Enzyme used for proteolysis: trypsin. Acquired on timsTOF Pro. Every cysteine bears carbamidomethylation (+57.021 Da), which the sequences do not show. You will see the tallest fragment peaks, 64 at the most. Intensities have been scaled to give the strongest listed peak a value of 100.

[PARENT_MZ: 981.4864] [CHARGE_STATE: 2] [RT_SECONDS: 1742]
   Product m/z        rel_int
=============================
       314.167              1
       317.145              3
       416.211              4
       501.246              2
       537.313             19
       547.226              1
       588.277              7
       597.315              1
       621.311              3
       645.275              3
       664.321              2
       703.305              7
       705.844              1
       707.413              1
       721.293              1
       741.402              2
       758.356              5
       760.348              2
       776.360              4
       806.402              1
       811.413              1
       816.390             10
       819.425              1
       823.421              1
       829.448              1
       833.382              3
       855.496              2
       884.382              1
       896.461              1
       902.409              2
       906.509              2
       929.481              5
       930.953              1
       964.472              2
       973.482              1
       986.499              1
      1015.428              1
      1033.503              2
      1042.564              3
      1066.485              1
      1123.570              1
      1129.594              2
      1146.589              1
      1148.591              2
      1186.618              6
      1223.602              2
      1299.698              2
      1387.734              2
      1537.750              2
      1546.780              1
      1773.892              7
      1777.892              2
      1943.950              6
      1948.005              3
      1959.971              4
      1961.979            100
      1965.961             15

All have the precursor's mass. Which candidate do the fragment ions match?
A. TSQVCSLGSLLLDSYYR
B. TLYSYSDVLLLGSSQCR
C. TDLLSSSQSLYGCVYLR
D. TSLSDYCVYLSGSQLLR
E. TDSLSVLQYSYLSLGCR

A
A count of matched b and y ions gives 19 for A, 1 for B, 1 for C, 2 for D and 1 for E.

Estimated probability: 99%
Peak assignments: 317.15 is b3 | 416.21 is b4 | 501.25 is y3 | 588.28 is y4 | 645.28 is b6-H2O | 703.31 is y5 | 758.36 is b7-H2O | 776.36 is b7 | 816.39 is y6 | 823.42 is y14^2+ | 833.38 is b8 | 902.41 is b9-H2O | 929.48 is y7 | 930.95 is y16^2+ | 1033.50 is b10 | 1042.56 is y8 | 1129.59 is y9 | 1146.59 is b11 | 1186.62 is y10 | 1299.70 is y11 | 1546.78 is y13 | 1773.89 is y15 | 1961.98 is p